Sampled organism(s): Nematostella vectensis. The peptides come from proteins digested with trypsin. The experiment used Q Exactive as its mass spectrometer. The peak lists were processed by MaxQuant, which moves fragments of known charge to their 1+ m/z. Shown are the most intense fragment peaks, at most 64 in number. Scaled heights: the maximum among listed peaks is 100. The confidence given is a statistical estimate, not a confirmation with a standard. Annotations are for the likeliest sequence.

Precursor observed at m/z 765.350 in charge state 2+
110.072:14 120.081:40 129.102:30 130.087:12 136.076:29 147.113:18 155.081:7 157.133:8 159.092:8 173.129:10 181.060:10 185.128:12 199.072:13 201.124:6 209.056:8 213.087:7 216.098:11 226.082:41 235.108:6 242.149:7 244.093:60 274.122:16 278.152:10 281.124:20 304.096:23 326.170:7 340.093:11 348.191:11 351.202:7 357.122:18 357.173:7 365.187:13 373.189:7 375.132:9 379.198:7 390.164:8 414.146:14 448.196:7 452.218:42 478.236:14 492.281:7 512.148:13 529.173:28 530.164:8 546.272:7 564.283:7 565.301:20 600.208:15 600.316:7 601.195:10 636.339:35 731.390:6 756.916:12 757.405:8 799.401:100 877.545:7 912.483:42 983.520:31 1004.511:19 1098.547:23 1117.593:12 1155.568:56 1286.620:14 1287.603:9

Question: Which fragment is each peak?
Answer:
mz,ion
147.113,y(1)
278.152,y(2)
365.187,y(3)
452.218,y(4)
565.301,y(5)
636.339,y(6)
799.401,y(7)
912.483,y(8)
983.520,y(9)
1098.547,y(10)
1155.568,y(11)
1286.620,y(12)
244.093,b(2)
375.132,b(3)
129.102,y(1)-H2O
130.087,y(1)-NH3
226.082,b(2)-H2O
357.122,b(3)-H2O
414.146,b(4)-H2O
529.173,b(5)-H2O
600.208,b(6)-H2O
601.195,b(6)-NH3
216.098,a(2)
157.133,internal AI-CO
173.129,internal LS-CO
185.128,internal AI
201.124,internal LS
235.108,internal YA
304.096,internal MGD
348.191,internal AIY
136.076,immonium Y

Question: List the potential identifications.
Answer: ENMGDAIYALSSMK (confidence 99%)

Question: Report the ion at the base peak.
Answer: That's y(7) at m/z 799.401, in other words the last 7 residues (YALSSMK), charge 1+.

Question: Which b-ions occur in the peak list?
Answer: b2 and b3.

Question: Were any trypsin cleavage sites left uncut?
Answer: Missed sites: 0.

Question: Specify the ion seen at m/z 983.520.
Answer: The annotation at m/z 983.520 is y(9), which stands for the last 9 residues (AIYALSSMK), charge 1+.